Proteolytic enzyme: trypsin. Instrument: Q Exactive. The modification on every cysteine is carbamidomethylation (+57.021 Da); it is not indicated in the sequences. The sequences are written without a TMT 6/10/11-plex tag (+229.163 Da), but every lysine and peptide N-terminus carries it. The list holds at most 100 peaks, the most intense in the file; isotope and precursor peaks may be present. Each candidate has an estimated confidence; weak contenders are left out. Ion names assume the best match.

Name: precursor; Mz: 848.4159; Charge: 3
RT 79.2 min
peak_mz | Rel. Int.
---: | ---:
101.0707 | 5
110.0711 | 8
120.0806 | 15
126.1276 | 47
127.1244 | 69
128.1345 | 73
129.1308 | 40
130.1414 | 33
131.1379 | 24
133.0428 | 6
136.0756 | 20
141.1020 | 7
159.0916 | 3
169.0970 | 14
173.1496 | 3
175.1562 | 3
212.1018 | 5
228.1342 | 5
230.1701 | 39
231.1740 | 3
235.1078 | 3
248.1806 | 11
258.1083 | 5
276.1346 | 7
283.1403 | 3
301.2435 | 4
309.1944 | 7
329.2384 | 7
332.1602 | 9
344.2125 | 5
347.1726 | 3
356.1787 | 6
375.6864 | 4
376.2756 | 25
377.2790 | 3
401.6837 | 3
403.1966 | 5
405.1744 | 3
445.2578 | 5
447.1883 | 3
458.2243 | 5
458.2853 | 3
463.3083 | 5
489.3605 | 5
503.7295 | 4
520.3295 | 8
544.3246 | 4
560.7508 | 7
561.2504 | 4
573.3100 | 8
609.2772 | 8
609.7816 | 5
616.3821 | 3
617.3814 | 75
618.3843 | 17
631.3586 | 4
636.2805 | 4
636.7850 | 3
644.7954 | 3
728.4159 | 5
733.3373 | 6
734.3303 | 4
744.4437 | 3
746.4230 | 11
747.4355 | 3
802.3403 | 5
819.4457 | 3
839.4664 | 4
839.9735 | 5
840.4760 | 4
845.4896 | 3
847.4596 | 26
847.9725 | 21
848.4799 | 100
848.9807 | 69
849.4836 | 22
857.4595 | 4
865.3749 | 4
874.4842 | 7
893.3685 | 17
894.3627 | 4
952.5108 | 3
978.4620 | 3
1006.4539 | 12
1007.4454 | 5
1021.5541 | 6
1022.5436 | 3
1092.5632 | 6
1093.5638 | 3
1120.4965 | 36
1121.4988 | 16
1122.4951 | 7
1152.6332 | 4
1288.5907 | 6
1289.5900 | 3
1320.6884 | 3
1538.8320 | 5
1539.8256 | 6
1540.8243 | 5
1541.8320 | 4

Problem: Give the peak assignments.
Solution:
ion	m/z
y1	376.2756
y2	463.3083
y3	520.3295
y4	617.3814
y4²⁺	309.1944
y5	746.4230
y6	874.4842
y7	1021.5541
b1	329.2384
b2	458.2853
b3	573.3100
b4	733.3373
b5	893.3685
b6	1006.4539
b7	1120.4965
b9	1288.5907
y5-H2O	728.4159
y6-NH3	857.4595
a1	301.2435
a5	865.3749
a6	978.4620
int. PA-CO	141.1020
int. PA	169.0970
int. NP	212.1018
int. LN	228.1342
int. AY	235.1078
int. QE	258.1083
int. FQ	276.1346
int. NPA	283.1403
int. PAY	332.1602
int. AFQ	347.1726
int. PAYA	403.1966
int. FQE	405.1744
Imm-Q	101.0707
Imm-F	120.0806
Imm-C(cam)	133.0428
Imm-Y	136.0756
intact tag	230.1701
reporter	126.1276
reporter	127.1244
reporter	128.1345
reporter	129.1308
reporter	130.1414
reporter	131.1379
intact tag 13C	231.1740
y1 13C	377.2790
y4 13C	618.3843
b7 13C	1121.4988
b7 13C2	1122.4951
b9 13C	1289.5900

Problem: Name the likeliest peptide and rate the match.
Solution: VEDCCLNPAYAFQEPGSK (99%)

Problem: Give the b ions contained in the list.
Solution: b1, b2, b3, b4, b5, b6, b7 and b9.

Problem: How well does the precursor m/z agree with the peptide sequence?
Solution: Error +0.8 ppm vs. calculated m/z 848.4152.